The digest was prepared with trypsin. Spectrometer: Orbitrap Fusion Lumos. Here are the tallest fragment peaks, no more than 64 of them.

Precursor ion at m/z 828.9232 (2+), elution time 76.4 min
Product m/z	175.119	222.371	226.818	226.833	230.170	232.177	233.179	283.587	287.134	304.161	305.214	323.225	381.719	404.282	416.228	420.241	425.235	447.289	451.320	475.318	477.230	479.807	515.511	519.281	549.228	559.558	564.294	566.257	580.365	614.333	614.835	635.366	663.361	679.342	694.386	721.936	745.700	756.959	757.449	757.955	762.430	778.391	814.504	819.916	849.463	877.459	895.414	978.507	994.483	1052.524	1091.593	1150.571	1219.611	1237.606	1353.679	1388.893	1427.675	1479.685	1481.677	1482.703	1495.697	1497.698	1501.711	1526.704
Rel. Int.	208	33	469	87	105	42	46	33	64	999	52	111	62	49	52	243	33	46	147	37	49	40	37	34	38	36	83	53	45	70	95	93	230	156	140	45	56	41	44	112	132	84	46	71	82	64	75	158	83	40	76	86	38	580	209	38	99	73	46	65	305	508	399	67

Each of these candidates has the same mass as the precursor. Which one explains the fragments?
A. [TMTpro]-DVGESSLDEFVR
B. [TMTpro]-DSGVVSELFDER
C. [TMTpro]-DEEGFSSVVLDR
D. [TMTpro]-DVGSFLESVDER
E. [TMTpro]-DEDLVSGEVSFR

Select B ([TMTpro]-DSGVVSELFDER). For the b and y ions, the match counts are 4 for A, 16 for B, 4 for C, 8 for D and 4 for E.

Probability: 99%
Annotated peaks: y1 at 175.119; y2-17 at 287.134; y2 at 304.161; cleaved tag at 305.214; b1 at 420.241; y4-17 at 549.228; b3 at 564.294; y4 at 566.257; a4 at 635.366; b4 at 663.361; y5 at 679.342; b5 at 762.430; precursor-18^2 at 819.916; b6 at 849.463; y7 at 895.414; b7 at 978.507; y8 at 994.483; b8 at 1091.593; y10 at 1150.571; y11 at 1237.606; b10 at 1353.679